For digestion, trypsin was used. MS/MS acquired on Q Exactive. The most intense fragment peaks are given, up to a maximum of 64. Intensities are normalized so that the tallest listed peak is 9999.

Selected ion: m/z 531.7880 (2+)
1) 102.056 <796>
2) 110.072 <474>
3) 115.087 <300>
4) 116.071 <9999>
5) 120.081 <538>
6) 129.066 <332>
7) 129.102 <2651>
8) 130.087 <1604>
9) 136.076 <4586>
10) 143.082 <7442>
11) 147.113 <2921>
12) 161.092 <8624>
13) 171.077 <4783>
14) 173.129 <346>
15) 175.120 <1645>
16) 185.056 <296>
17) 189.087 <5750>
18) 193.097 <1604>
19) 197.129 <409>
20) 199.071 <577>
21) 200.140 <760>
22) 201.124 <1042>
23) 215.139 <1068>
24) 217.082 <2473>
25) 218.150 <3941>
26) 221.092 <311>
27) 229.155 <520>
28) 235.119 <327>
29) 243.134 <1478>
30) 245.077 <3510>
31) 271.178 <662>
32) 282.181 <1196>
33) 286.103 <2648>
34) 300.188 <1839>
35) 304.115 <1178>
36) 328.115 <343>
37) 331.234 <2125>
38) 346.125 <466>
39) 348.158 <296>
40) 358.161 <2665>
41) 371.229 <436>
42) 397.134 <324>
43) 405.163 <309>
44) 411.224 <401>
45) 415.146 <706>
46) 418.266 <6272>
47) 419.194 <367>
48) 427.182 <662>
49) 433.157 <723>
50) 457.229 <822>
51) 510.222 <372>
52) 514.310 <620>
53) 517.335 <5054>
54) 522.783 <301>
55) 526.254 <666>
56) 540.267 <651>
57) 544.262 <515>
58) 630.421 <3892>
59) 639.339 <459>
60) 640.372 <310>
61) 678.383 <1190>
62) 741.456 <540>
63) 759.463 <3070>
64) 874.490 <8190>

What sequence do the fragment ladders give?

For precursor m/z 531.7880 and charge 2+: neutral mass 1061.561 Da.

Reading from the C-terminal end, the y series starts at water plus a proton (19.018):
y1 147.113: +128.095 = K
y2 218.150: +71.037 = A
y3 331.234: +113.084 = L/I
y4 418.266: +87.032 = S
y5 517.335: +99.069 = V
y6 630.421: +113.086 = L/I
y7 759.463: +129.042 = E
y8 874.490: +115.027 = D
Remainder from the last y ion to MH+: 188.08 = possibly G + M, or S + T (order not shown)

b series, read from the N-terminus, beginning at a proton (1.007):
b2 189.087: +188.080 = possibly G + M, or S + T (order not shown)
b3 304.115: +115.028 = D
b4 433.157: +129.042 = E

Combined: (188.080 Da)DELVSLAK. These steps give only the mass of each gap. Read L as L or I.

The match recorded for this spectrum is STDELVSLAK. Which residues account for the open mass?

ST accounts for the 188.080 gap (calc. 188.080).
The peptide's calculated mass is 1061.560 Da.

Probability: 0.99
Explained peaks: 102.056 = Imm-E, 129.102 = y(1)-H2O, 130.087 = y(1)-NH3, 147.113 = y(1), 161.092 = a(2), 171.077 = b(2)-H2O, 189.087 = b(2), 199.071 = internal TD-H2O, 200.140 = y(2)-H2O, 201.124 = y(2)-NH3, 215.139 = internal EL-CO, 217.082 = internal TD, 218.150 = y(2), 243.134 = internal EL, 245.077 = internal DE, 286.103 = b(3)-H2O, 304.115 = b(3), 328.115 = internal TDE-H2O, 331.234 = y(3), 346.125 = internal TDE, 358.161 = internal DEL, 371.229 = y(7)-H2O++, 405.163 = a(4), 415.146 = b(4)-H2O, 418.266 = y(4), 433.157 = b(4), 457.229 = internal DELV, 517.335 = y(5), 522.783 = precursor-H2O++, 630.421 = y(6), 741.456 = y(7)-H2O, 759.463 = y(7), 874.490 = y(8)